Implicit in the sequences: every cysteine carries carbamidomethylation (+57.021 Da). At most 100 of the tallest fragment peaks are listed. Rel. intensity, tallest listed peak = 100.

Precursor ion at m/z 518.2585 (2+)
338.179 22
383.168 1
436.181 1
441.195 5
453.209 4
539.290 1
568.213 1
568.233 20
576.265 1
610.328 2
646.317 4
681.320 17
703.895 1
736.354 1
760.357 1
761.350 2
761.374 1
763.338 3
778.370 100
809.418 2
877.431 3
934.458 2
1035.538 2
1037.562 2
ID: TGVPIDDYR, 99%
Mods: none; Molecular formula: C45H70N12O16; Calculated monoisotopic mass: 1034.5033 Da; Error: -0.8 ppm; Species: Caulobacter vibrioides; Measured neutral mass: 1034.502 Da; Cleavage: one end was not made by the enzyme; Residues whose order the peaks leave open: Y8-R9
Peak assignments:
m/z 338.179: y_2
m/z 436.181: y_3-NH3
m/z 441.195: internal PIDD
m/z 453.209: y_3
m/z 568.233: y_4
m/z 681.320: y_5
m/z 760.357: y_6-H2O
m/z 761.350: y_6-NH3
m/z 778.370: y_6
m/z 877.431: y_7
m/z 934.458: y_8

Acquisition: Derived from Caulobacter vibrioides NA1000. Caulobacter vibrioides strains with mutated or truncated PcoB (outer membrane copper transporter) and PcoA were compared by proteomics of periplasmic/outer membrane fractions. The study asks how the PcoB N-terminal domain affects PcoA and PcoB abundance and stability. Sample details: strain: NA1000; medium: PYE. Digestion enzyme: trypsin. Instrument | timsTOF Pro.